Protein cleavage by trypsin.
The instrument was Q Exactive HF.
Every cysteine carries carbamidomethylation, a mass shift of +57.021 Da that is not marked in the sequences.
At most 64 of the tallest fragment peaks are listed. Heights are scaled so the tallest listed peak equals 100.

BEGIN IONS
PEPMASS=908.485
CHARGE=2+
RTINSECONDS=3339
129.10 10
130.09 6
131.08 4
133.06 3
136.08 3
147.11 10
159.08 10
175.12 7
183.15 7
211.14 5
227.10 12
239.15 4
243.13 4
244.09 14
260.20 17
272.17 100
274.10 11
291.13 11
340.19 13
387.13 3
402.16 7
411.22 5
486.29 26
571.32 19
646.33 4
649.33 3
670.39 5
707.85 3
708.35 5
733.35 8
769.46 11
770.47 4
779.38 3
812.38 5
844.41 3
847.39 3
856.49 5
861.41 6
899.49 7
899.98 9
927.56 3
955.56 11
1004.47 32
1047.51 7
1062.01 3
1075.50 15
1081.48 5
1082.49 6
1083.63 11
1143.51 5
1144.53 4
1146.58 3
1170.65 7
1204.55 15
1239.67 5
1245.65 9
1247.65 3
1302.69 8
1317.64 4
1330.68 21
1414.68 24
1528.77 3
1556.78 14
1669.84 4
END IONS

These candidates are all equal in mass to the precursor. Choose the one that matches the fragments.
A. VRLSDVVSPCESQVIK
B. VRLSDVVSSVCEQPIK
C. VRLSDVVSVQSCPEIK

Candidate C, VRLSDVVSVQSCPEIK. Matched ions (b and y): 11 for A, 11 for B and 19 for C.

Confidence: 0.99
What each peak is: y1 at 147.11 | y2 at 260.20 | y4 at 486.29 | y5 at 646.33 | y6 at 733.35 | y7 at 861.41 | y9 at 1047.51 | y10 at 1146.58 | y11 at 1245.65 | b5 at 571.32 | b6 at 670.39 | b7 at 769.46 | b8 at 856.49 | b9 at 955.56 | b10 at 1083.63 | b11 at 1170.65 | b12 at 1330.68 | b14 at 1556.78 | b15 at 1669.84 | y1-18 at 129.10 | y1-17 at 130.09 | b2-17 at 239.15 | a9 at 927.56 | a12 at 1302.69 | parent-18(2+) at 899.49 | parent-17(2+) at 899.98 | int PEI at 340.19 | int CPE at 387.13
Another precursor seems to contribute: SADQPIEAPEEVYDPR, charge 2, m/z 908.43; its peaks: b2 at 159.08 | y1 at 175.12 | y2 at 272.17 | b3 at 274.10 | b4 at 402.16 | y5 at 649.33 | b8 at 812.38 | y8 at 1004.47 | y9 at 1075.50 | y10 at 1204.55 | y11 at 1317.64 | y12 at 1414.68